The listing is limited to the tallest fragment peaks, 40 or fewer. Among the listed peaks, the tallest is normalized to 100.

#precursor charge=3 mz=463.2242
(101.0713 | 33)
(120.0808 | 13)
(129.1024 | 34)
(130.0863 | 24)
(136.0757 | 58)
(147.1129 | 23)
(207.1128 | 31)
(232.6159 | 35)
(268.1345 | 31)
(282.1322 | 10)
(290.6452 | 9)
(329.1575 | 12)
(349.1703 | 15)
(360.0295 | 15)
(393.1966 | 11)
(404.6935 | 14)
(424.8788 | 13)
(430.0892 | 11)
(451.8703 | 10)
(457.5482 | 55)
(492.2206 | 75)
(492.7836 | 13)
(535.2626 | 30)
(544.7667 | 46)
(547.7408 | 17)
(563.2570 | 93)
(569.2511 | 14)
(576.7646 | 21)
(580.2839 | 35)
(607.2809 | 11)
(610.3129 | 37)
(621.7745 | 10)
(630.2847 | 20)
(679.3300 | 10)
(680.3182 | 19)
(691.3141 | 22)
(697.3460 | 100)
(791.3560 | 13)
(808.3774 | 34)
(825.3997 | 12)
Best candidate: N[+0.9840]RGYAQSC[+57.0215]RFK
Certainty: almost certain, 99%
Other possibilities: none in contention
Modifications: deamidation on N1 and carbamidomethylation on C8
Chemical formula: C58H90N20O18S
Explained intensity: 68%
What each peak is: 147.11 [y1], 610.31 [y4], 697.35 [y5], 825.40 [y6], 424.88 [y10(3+)], 329.16 [b3], 492.22 [b4], 563.26 [b5], 282.13 [b5(2+)], 691.31 [b6], 547.74 [b9(2+)], 129.10 [y1-H2O], 130.09 [y1-NH3], 679.33 [y5-H2O], 680.32 [y5-NH3], 808.38 [y6-NH3], 404.69 [y6-NH3(2+)], 535.26 [a5], 457.55 [p-NH3(3+)], 101.07 [Q immonium], 120.08 [F immonium], 136.08 [Y immonium]

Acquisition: The material is from Homo sapiens. Sample conditions: strain: U2OS; treatment: hydroxyurea; time: 2 h; extract: His10-SUMO-2 conjugate purification (denaturing). Protein cleavage by trypsin. Peptide fragmentation: HCD.